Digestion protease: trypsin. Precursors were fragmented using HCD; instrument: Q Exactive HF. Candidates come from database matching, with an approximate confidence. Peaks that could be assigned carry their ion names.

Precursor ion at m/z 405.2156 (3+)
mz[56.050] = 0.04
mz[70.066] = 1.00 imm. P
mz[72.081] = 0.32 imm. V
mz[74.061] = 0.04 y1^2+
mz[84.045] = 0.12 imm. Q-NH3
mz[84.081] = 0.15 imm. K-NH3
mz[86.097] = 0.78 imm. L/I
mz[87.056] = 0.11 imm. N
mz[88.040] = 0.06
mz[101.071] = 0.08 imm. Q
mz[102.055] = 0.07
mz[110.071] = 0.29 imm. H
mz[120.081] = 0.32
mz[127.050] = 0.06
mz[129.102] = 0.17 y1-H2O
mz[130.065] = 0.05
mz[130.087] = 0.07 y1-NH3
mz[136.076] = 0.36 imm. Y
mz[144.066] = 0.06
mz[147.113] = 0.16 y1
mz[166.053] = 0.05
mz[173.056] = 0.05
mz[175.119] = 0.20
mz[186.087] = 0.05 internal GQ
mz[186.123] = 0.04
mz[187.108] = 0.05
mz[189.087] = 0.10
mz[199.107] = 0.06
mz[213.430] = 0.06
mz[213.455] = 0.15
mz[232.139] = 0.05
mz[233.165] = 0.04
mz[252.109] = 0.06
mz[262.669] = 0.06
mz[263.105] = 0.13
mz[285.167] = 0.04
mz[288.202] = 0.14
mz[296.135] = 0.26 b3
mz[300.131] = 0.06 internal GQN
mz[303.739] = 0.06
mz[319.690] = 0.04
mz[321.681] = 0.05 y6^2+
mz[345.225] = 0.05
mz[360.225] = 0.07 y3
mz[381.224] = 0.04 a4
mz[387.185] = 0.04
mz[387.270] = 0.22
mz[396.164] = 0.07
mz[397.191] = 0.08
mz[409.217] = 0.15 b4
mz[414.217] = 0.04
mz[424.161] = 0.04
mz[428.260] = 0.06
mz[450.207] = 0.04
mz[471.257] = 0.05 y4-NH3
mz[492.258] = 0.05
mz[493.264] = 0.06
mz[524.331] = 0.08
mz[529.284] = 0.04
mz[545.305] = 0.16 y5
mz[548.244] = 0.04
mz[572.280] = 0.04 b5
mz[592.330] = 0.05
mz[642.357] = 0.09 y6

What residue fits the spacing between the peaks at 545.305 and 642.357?
The two peaks differ by 97.052; this matches proline (P), residue mass 97.053.

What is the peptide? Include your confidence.
GTHIYPGQNVK (very high, 99%)

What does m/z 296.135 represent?
That's b3 at m/z 296.135, in other words the first 3 residues (GTH), charge 1+.

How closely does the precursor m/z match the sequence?
Theory gives m/z 405.2157; the error is then -0.1 ppm.